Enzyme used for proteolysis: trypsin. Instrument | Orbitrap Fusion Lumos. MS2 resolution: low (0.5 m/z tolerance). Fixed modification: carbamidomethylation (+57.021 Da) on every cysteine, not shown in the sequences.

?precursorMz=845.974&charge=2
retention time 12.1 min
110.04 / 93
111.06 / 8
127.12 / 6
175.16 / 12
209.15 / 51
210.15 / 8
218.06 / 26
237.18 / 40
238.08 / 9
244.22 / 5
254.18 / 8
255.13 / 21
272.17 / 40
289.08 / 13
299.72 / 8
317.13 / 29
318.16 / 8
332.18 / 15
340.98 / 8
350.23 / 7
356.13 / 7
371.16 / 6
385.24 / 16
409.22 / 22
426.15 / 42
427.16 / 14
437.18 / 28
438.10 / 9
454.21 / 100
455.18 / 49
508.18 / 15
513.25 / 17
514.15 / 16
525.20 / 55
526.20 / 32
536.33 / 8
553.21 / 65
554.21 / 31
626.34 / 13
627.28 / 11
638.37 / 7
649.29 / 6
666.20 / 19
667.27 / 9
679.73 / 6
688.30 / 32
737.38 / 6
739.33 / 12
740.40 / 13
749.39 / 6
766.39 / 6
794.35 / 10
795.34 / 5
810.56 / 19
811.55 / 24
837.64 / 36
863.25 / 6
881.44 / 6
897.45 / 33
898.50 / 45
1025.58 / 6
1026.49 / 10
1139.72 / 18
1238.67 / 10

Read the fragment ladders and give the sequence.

Given a precursor m/z of 845.974 and a charge of 2+, the neutral mass equals 1689.933 Da.

y series | from C-terminus | start H2O + H+ (19.018):
y1 175.16: +156.14 = R
y2 272.17: +97.01 = P
y3 385.24: +113.07 = L/I
y4 513.25: +128.01 = K/Q
y5 626.34: +113.09 = L/I
y6 739.33: +112.99 = L/I
y7 810.56: +71.23 = A
y8 897.45: +86.89 = S
y9 1025.58: +128.13 = K/Q
From the end of the y ladder to the whole peptide (MH+): 665.36 = a gap, not read here

b ions read from the N-terminal end; the starting point is a proton (1.007):
b2 218.06: +217.05 = a gap, perhaps C(+57.02) + G
b3 317.13: +99.07 = V
b4 454.21: +137.08 = H
b5 553.21: +99.00 = V
b6 666.20: +112.99 = L/I
b7 794.35: +128.15 = K/Q
b8 881.44: +87.09 = S

These steps get as far as (217.05 Da)VHVL(K/Q)SALL(K/Q)LPR, leaving the gaps open. L is written for L/I.

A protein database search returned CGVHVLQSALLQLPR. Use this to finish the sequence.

The gap of 217.05 is C(cam)G, calculated 217.052.
Total: 1689.935 Da calculated, 1689.933 Da from the precursor.

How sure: high, 99%
Matched peaks: 454.21 [b4]; 110.04 [imm. H]; 553.21 [b5]; 426.15 [a4]; 272.17 [y2]; 897.45 [y8]; 688.30 [y12^2]; 554.21 [b5+i]; 317.13 [b3]; 437.18 [b4-NH3]; 218.06 [b2]; 255.13 [y2-NH3]; 666.20 [b6]; 810.56 [y7]; 513.25 [y4]; 385.24 [y3]; 289.08 [a3]; 626.34 [y5]; 175.16 [y1]; 739.33 [y6]; 794.35 [b7]; 667.27 [b6+i]; 438.10 [b4-NH3+i]; 254.18 [y2-H2O]; 638.37 [a6]; 766.39 [a7]; 1025.58 [y9]; 881.44 [b8]; 649.29 [b6-NH3]; 737.38 [y13^2]; 795.34 [b7+i]